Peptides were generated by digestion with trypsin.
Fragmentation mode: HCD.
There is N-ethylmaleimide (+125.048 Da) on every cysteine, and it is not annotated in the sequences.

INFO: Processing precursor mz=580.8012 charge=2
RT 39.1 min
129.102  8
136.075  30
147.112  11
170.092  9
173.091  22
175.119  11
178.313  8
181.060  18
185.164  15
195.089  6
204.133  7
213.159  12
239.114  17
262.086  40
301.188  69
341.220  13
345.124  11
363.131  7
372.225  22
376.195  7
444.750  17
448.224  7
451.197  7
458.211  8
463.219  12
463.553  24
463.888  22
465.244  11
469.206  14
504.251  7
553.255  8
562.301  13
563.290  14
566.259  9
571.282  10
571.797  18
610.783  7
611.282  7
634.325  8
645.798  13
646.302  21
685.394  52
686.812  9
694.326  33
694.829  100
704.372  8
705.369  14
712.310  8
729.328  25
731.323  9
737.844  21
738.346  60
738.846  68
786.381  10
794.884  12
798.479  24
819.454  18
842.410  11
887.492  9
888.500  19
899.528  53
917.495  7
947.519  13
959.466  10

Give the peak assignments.
y1 +K = 147.112, y2 +G = 204.133, y3 +P = 301.188, y4 +A = 372.225, y7 +AEI = 685.394, y8 +I = 798.479, y9 +T = 899.528, b2 +NM[+15.9949] = 262.086, b3 +T = 363.131, y1-H2O = 129.102, b3-H2O = 345.124, b4-H2O = 458.211, b8-H2O = 842.410, p-H2O++ = 571.797

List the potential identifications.
NM[+15.9949]TIAEIAPGK
ID confidence: 0.99

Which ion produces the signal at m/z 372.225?
The peak at m/z 372.225 is the ion y4, which here means the last 4 residues (APGK), charge 1+.

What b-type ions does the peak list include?
b2 and b3.

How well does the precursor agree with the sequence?
Using the theoretical m/z of 580.8026, one obtains an error of -2.5 ppm.

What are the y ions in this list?
y1, y2, y3, y4, y7, y8 and y9.